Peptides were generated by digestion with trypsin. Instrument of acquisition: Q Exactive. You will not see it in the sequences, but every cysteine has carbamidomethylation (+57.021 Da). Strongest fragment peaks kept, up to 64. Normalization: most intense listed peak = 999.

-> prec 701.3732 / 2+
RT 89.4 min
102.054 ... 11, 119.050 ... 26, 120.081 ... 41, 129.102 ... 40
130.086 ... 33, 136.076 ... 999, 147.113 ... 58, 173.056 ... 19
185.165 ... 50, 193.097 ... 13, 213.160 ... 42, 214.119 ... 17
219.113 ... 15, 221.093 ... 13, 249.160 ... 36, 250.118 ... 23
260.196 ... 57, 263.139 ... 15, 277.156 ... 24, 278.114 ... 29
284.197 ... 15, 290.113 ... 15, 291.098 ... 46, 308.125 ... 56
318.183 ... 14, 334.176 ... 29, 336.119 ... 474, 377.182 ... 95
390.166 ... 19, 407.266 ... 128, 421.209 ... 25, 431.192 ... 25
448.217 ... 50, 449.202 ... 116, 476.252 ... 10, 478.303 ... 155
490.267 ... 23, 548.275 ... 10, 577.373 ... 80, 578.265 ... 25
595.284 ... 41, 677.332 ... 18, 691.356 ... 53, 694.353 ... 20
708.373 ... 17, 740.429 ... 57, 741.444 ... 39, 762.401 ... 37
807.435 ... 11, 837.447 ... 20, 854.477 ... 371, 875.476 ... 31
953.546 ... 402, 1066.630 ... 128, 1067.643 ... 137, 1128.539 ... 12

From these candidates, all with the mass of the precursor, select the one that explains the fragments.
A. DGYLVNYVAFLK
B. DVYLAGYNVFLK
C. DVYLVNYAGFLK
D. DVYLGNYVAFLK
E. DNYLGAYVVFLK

DGYLVNYVAFLK, listed as A. Count of matched b and y ions: 13 for A, 3 for B, 3 for C, 8 for D and 3 for E.

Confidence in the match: 99%
Interpreted peaks:
  136.076 immonium Y
  336.119 b3
  953.546 y8
  854.477 y7
  478.303 y4
  1066.630 y9
  407.266 y3
  449.202 b4
  377.182 internal VNY
  577.373 y5
  147.113 y1
  260.196 y2
  740.429 y6
  308.125 a3
  185.165 internal LV-28
  448.217 internal NYVA
  213.160 internal LV
  120.081 immonium F
  129.102 y1-18
  249.160 internal YL-28
  130.086 y1-17
  278.114 internal NY
  334.176 internal GYL
  431.192 b4-18
  421.209 a4
  277.156 internal YL
  490.267 internal YLVN
  250.118 internal NY-28
  837.447 y7-17
  173.056 b2
  214.119 internal VN
  263.139 internal YV
  219.113 internal AF
  318.183 internal VAF
  193.097 internal GY-28
  221.093 internal GY
  476.252 internal VNYV
  548.275 b5